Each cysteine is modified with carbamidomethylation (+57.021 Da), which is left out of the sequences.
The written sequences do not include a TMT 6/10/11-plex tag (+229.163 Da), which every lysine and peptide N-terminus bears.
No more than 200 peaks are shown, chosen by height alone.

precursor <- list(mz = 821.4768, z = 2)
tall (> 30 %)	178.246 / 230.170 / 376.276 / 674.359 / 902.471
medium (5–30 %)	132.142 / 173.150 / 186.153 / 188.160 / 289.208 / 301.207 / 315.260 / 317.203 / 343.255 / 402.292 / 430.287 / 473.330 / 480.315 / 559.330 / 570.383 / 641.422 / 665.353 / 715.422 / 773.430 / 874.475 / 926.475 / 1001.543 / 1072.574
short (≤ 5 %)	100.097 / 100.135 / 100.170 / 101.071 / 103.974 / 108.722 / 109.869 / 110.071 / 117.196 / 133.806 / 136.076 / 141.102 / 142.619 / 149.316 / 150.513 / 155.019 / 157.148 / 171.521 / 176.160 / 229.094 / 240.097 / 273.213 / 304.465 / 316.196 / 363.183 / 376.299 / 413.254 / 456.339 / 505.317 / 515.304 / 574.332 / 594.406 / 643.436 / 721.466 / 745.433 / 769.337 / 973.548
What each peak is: 376.276 -> y_1 +K | 473.330 -> y_2 +P | 570.383 -> y_3 +P | 641.422 -> y_4 +A | 317.203 -> b_1 +S | 430.287 -> b_2 +I | 559.330 -> b_3 +E | 674.359 -> b_4 +D | 773.430 -> b_5 +V | 902.471 -> b_6 +E | 1001.543 -> b_7 +V | 1072.574 -> b_8 +A | 289.208 -> a_1 | 402.292 -> a_2 | 745.433 -> a_5 | 874.475 -> a_6 | 973.548 -> a_7 | 230.170 -> intact tag
Hits:
  SIEDVEVAPPK (0.99)
Modifications: only the fixed ones
Chemical formula: C68[13C]8H126N14[15N]2O23
Monoisotopic mass: 1640.9391 Da
Bonds covered: 10 of 10
From protein: All-trans-retinol dehydrogenase [NAD(+)] ADH1B (ADH1B, P00325)
Location: 23-33
Measured neutral mass: 1640.939 Da
Residues whose order the peaks leave open: none

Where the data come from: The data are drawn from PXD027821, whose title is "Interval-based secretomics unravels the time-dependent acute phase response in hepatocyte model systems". Species sampled: Homo sapiens. Sample details: material: secretome (cell culture supernatant). enzyme=trypsin. The peptides were measured on Q Exactive.